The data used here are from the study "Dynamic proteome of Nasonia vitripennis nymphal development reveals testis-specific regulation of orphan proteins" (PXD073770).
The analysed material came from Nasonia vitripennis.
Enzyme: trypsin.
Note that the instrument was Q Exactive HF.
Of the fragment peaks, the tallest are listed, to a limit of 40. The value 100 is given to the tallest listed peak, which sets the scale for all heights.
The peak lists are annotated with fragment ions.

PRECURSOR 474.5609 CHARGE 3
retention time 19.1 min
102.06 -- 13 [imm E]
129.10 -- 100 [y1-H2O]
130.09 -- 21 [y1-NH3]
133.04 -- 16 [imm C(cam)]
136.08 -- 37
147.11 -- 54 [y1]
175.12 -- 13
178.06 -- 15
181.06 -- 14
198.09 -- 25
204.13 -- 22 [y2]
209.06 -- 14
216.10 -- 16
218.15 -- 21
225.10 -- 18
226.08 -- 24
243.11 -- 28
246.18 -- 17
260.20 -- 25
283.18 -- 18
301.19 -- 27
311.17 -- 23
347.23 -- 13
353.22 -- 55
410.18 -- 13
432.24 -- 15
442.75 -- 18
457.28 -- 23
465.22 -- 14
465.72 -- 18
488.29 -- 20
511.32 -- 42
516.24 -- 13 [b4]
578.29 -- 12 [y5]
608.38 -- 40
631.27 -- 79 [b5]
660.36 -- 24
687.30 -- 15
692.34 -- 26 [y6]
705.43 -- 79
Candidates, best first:
1. RTEEDVNC[+57.0215]TLGK (0.99)
Calculated mass: 1420.6616 Da; Precursor error: -0.5 ppm; Intensity explained: 33%; Cleavages seen: 6 of 11; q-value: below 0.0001; Measured neutral mass: 1420.661 Da